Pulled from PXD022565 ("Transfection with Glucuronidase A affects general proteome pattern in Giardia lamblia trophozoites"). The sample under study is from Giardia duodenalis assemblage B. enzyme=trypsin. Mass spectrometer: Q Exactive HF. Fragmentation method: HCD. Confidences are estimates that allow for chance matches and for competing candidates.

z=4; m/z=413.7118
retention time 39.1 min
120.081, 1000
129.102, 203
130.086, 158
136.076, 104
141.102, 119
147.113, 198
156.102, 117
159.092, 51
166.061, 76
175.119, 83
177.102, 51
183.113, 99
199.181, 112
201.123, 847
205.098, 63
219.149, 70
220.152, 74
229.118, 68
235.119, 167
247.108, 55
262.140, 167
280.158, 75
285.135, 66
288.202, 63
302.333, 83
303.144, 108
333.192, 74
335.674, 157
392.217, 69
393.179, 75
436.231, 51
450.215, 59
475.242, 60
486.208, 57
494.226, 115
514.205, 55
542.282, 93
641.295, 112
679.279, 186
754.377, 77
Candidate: DIPHLGHQLFTMDK [0.99]
Chemical formula: C74H114N20O21S; Precursor mass error: -0.4 ppm; Explained intensity: 61%
Peak assignments:
147.113,y1
262.140,y2
393.179,y3
494.226,y4
641.295,y5
754.377,y6
475.242,y12^3
229.118,b2
129.102,y1-18
130.086,y1-17
201.123,a2
235.119,PH internal
436.231,LGHQ internal
542.282,PHLGH internal
120.081,Imm-F